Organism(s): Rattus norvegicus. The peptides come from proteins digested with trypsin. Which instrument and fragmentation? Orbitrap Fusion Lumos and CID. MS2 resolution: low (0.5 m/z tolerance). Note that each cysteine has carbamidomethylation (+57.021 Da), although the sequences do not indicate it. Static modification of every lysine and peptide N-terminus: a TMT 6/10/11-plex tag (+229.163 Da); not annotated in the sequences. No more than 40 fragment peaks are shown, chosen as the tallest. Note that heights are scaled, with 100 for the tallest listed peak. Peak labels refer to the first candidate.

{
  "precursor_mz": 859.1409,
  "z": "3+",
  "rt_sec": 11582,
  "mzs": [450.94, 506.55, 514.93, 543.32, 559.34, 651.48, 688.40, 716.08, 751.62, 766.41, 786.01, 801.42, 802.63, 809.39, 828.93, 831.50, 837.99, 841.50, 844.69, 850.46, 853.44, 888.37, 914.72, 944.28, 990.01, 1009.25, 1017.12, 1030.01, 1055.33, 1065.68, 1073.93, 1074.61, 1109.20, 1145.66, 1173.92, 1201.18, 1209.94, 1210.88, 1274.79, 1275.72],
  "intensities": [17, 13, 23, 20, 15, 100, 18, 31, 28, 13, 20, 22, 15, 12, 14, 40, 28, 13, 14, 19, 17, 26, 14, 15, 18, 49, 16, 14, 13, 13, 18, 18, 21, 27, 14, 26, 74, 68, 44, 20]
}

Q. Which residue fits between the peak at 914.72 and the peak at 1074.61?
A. The separation is 159.89, consistent with cysteine (C) with carbamidomethylation at residue mass 160.03.

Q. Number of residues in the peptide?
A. It has 20 residues.

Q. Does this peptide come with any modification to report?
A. No, none.

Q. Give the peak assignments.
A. 651.48 b9++, 1009.25 b15++, 1274.79 y11, 831.50 b12++, 716.08 b10++, 751.62 b11++, 1145.66 y10, 888.37 b13++, 1201.18 b19++, 514.93 b6++, 801.42 y7, 1109.20 y19++, 543.32 b3, 1275.72 y11 M+1, 1073.93 y18++, 688.40 y6, 1074.61 y9, 450.94 b4++, 853.44 p-H2O+++, 1017.12 y17++, 559.34 y5, 914.72 y8, 1065.68 b16++

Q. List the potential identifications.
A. EAIKGAGTDEACLIEILASR (high, 99%)